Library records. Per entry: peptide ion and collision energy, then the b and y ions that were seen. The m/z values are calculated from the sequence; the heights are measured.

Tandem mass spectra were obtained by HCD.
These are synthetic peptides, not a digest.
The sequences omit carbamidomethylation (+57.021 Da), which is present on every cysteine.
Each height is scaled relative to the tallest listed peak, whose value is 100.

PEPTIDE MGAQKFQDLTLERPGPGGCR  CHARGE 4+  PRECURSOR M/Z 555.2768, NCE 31
> 175.119 = 2 y1
> 189.069 = 11 b2
> 260.106 = 4 b3
> 350.663 = 1 y7++
> 388.165 = 2 b4
> 396.197 = 1 b7++
> 400.536 = 1 y11+++
> 428.714 = 4 y8++
> 453.711 = 8 b8++
> 493.235 = 15 y9++
> 510.253 = 2 b9++
> 516.260 = 3 b5
> 519.260 = 2 y14+++
> 549.777 = 29 y10++
> 560.776 = 1 b10++
> 600.301 = 66 y11++
> 610.981 = 11 y16+++
> 653.667 = 6 y17+++
> 656.843 = 22 y12++
> 663.328 = 3 b6
> 677.346 = 14 y18+++
> 696.353 = 100 y19+++
> 700.320 = 6 y7
> 714.357 = 23 y13++
> 778.386 = 11 y14++
> 851.920 = 26 y15++
> 906.414 = 6 b8
> 915.968 = 7 y16++

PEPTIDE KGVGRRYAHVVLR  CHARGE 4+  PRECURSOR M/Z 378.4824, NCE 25
> 175.119 = 4 y1
> 243.674 = 6 y4++
> 288.203 = 12 y2
> 342.530 = 2 b9+++
> 375.553 = 3 b10+++
> 387.271 = 21 y3
> 408.576 = 1 b11+++
> 442.602 = 5 y11+++
> 461.609 = 100 y12+++
> 486.340 = 6 y4
> 513.291 = 12 b9++
> 562.825 = 2 b10++

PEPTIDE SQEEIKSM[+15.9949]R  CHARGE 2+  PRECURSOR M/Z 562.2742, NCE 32
> 175.119 = 19 y1
> 216.098 = 100 b2
> 325.686 = 3 y5++
> 345.140 = 33 b3
> 390.208 = 7 y6++
> 409.186 = 36 y3
> 454.729 = 21 y7++
> 474.183 = 30 b4
> 518.758 = 8 y8++
> 537.281 = 44 y4
> 587.267 = 6 b5
> 650.365 = 33 y5
> 779.408 = 38 y6
> 908.451 = 61 y7

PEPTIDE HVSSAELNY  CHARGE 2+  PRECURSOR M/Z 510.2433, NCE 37
> 182.081 = 100 y1
> 237.135 = 37 b2
> 296.124 = 5 y2
> 324.167 = 3 b3
> 411.199 = 6 b4
> 482.236 = 12 b5
> 611.278 = 42 b6
> 724.362 = 7 b7

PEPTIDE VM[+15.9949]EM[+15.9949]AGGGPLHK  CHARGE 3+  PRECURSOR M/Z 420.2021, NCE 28
> 147.113 = 26 y1
> 247.111 = 23 b2
> 247.658 = 21 y4++
> 276.169 = 24 y5++
> 284.172 = 29 y2
> 304.679 = 29 y6++
> 333.190 = 30 y7++
> 368.709 = 10 y8++
> 376.154 = 20 b3
> 397.256 = 6 y3
> 442.226 = 14 y9++
> 494.309 = 27 y4
> 506.748 = 45 y10++
> 523.189 = 70 b4
> 551.330 = 24 y5
> 556.747 = 3 b11++
> 580.265 = 100 y11++
> 594.226 = 8 b5
> 608.352 = 78 y6
> 651.248 = 3 b6
> 665.373 = 64 y7
> 736.410 = 30 y8
> 765.291 = 7 b8
> 883.445 = 6 y9

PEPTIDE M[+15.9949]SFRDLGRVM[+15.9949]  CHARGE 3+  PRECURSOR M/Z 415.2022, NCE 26
> 166.053 = 14 y1
> 235.075 = 5 b2
> 239.626 = 4 y4++
> 265.122 = 5 y2
> 269.626 = 2 b4++
> 296.168 = 3 y5++
> 327.139 = 5 b5++
> 421.223 = 6 y3
> 431.732 = 18 y7++
> 478.244 = 100 y4
> 490.243 = 3 b8++
> 505.266 = 63 y8++
> 539.777 = 44 b9++
> 548.782 = 95 y9++
> 591.328 = 7 y5
> 653.271 = 5 b5
> 706.355 = 4 y6

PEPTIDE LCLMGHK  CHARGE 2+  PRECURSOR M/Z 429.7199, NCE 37
> 147.113 = 76 y1
> 274.122 = 80 b2
> 284.172 = 86 y2
> 341.193 = 100 y3
> 472.234 = 87 y4
> 585.318 = 79 y5
> 745.348 = 65 y6

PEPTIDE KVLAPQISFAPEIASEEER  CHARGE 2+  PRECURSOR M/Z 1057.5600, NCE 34
> 175.119 = 31 y1
> 228.171 = 8 b2
> 304.162 = 20 y2
> 341.255 = 15 b3
> 412.292 = 58 b4
> 433.204 = 13 y3
> 530.251 = 3 y9++
> 562.247 = 3 y4
> 637.403 = 7 b6
> 649.279 = 14 y5
> 720.316 = 14 y6
> 750.487 = 9 b7
> 833.400 = 19 y7
> 837.519 = 3 b8
> 851.918 = 13 y15++
> 887.436 = 3 y16++
> 962.443 = 3 y8
> 984.588 = 5 b9
> 1055.625 = 6 b10
> 1059.495 = 100 y9
> 1130.532 = 49 y10
> 1277.601 = 27 y11
> 1364.633 = 48 y12
> 1477.717 = 13 y13
> 1702.828 = 5 y15

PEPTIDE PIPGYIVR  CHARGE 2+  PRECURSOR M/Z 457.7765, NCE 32
> 175.119 = 6 y1
> 211.144 = 11 b2
> 274.187 = 2 y2
> 275.671 = 1 y4++
> 352.708 = 25 y6++
> 387.271 = 3 y3
> 409.250 = 1 y7++
> 550.335 = 6 y4
> 607.356 = 20 y5
> 704.409 = 100 y6
> 817.493 = 1 y7

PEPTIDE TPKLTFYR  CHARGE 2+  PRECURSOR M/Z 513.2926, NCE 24
> 175.119 = 4 y1
> 199.108 = 12 b2
> 327.203 = 11 b3
> 338.182 = 1 y2
> 414.242 = 100 y6++
> 440.287 = 12 b4
> 462.769 = 67 y7++
> 485.251 = 7 y3
> 541.334 = 3 b5
> 586.298 = 38 y4
> 688.403 = 2 b6
> 699.382 = 45 y5
> 827.477 = 25 y6
> 851.466 = 2 b7
> 924.530 = 3 y7